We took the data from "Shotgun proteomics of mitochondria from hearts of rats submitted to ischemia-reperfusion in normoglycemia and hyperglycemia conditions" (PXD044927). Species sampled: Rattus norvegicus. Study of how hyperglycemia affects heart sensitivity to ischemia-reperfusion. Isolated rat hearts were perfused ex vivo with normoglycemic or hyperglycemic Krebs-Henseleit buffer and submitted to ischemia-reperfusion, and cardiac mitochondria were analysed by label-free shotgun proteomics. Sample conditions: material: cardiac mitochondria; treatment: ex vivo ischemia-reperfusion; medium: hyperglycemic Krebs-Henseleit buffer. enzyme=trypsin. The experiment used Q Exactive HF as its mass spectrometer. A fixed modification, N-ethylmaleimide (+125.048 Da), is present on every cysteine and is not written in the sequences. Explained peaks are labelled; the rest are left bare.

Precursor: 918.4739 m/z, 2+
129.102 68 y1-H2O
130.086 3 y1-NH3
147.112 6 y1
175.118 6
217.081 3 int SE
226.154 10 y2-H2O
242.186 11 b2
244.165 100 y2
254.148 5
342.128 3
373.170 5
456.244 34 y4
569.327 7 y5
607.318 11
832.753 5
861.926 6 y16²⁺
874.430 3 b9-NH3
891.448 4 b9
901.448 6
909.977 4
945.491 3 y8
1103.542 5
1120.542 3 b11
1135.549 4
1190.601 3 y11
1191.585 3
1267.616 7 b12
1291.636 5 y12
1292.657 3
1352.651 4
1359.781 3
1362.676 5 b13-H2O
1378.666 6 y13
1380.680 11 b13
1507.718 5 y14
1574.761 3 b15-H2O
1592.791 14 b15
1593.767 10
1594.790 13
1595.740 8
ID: IKSESTSGTTQFIPDPK
Probability: 99%
Modified residues: none | Molecular formula: C80H130N20O29 | Precursor mass error: +1.1 ppm | Intensity explained: 77% | Bonds covered: 12 of 16 | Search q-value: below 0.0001 | Precursor neutral mass: 1834.933 Da